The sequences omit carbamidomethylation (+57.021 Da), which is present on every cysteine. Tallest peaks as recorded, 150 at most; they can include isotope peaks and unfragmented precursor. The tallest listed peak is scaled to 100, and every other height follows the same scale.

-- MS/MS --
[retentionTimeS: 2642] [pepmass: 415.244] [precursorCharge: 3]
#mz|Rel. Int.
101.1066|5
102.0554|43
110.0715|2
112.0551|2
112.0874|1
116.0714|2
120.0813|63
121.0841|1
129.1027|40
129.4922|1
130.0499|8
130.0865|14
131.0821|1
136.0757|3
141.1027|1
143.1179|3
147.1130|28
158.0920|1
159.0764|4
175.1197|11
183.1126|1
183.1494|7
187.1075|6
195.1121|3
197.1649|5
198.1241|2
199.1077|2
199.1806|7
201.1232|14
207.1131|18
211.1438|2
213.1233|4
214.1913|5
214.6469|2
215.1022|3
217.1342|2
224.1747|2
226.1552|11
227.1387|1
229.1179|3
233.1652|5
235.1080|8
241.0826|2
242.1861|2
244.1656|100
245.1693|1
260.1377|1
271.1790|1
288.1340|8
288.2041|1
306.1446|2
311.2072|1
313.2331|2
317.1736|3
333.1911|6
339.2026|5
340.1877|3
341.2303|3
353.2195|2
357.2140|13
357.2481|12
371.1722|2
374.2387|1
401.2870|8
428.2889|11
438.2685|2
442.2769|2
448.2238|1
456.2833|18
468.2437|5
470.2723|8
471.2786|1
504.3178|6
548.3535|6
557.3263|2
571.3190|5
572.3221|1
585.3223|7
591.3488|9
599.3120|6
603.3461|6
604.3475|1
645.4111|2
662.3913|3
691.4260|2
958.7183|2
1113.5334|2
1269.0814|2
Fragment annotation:
120.0813 → immonium F
102.0554 → immonium E
175.1197 → y1
401.2870 → y3
470.2723 → b4
548.3535 → y4
599.3120 → b5
571.3190 → a5
341.2303 → b3
442.2769 → a4
645.4111 → y5
313.2331 → a3
121.0841 → immonium F+i
271.1790 → y2-NH3
288.2041 → y2
158.0920 → y1-NH3
112.0874 → immonium R-NH3
471.2786 → b4+i
572.3221 → a5+i
Proposed peptides:
- RLAEEPFIIR (confidence 99%)
Mods: none
Monoisotopic mass: 1242.7085 Da
Matched intensity: 26%
Cleavages seen: 7 of 9
Observed mass: 1242.710 Da
Residues whose order the peaks leave open: R1-A3

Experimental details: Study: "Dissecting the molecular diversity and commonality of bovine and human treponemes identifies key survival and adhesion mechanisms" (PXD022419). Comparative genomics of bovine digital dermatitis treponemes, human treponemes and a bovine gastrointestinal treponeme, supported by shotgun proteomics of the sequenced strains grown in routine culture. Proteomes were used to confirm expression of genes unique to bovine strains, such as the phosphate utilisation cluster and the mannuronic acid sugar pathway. The sample: organism: Treponema pedis; material: cell pellet. The sample was digested using trypsin. Spectra were acquired on Q Exactive.